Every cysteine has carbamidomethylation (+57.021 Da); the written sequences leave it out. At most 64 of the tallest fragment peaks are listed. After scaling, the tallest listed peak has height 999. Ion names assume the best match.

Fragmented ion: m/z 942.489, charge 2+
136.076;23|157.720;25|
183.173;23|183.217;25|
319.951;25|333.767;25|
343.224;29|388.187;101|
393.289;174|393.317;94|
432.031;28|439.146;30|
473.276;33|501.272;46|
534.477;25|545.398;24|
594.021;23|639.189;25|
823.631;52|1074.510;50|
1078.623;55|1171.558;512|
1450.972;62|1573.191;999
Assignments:
1074.510 y9
1171.558 y10
388.187 b3
501.272 b4
473.276 a4
136.076 immonium Y
Possible peptides:
1. [Gln->pyro-Glu]-QLYLLVPSDCPVIMPR (prob. 90%)
Cleavages seen: 4 of 15 | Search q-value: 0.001 | Observed mass: 1882.963 Da

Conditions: The biological source of the sample is Schistosoma mansoni. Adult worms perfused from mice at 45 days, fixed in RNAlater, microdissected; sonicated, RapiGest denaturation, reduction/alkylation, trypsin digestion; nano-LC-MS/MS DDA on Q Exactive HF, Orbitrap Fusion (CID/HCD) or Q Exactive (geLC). Sample details: material: esophageal fragment; time: adult, 45 days after mouse infection. Proteins were proteolysed with trypsin.